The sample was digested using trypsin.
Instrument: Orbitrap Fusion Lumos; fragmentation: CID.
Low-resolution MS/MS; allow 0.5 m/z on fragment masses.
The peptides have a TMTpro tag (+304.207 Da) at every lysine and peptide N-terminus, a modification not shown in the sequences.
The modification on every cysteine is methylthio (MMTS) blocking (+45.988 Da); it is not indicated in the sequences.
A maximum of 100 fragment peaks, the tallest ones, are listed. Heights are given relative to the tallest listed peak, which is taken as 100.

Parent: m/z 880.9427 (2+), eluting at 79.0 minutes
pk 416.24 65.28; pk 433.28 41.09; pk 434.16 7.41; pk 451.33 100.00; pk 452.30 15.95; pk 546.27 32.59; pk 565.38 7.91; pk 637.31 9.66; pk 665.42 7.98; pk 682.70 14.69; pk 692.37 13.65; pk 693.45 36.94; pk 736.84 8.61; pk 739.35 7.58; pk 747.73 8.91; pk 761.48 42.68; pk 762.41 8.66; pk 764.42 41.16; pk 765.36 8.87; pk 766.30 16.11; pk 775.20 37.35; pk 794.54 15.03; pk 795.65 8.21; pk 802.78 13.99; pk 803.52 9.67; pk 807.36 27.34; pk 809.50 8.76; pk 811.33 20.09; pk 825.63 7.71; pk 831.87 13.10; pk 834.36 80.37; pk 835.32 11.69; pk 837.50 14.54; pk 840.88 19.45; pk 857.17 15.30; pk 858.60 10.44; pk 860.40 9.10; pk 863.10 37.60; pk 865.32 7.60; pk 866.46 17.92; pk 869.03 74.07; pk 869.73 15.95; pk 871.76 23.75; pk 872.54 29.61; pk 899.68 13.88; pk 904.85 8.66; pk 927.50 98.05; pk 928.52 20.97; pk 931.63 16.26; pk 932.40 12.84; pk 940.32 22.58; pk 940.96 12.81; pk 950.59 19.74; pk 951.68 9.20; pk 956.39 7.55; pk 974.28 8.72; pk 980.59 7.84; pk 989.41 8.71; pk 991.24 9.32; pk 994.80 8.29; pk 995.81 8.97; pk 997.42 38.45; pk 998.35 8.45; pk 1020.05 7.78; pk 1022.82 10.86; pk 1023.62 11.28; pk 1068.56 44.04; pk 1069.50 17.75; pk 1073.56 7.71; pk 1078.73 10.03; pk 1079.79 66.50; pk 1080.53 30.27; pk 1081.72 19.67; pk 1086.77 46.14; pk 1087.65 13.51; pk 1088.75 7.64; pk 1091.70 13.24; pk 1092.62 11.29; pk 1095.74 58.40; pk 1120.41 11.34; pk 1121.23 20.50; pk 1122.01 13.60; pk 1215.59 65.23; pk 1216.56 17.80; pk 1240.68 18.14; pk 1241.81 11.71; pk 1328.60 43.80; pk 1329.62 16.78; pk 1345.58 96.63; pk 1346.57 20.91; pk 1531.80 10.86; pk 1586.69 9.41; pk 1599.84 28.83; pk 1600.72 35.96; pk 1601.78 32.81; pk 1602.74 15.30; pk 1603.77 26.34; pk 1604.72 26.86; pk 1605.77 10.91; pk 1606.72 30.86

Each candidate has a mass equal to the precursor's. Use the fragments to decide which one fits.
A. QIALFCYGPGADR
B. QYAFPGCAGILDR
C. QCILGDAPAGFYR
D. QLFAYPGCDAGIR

QLFAYPGCDAGIR, candidate D. Matched b and y ion counts: 5 for A, 3 for B, 5 for C and 15 for D.

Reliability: near certain
Peaks accounted for: b5 (927.50) | b9 (1345.58) | y8 (834.36) | y4 (416.24) | y11 (1215.59) | y10 (1068.56) | y12 (1328.60) | b4 (764.42) | b1 (433.28) | y9 (997.42) | b3 (693.45) | b2 (546.27) | b5 isotope (928.52) | b9 isotope (1346.57) | y11 isotope (1216.56) | y10 isotope (1069.50) | y12 isotope (1329.62) | y8 isotope (835.32) | b12 (1586.69) | b4 isotope (765.36) | y9 isotope (998.35) | a3 (665.42) | b1 isotope (434.16)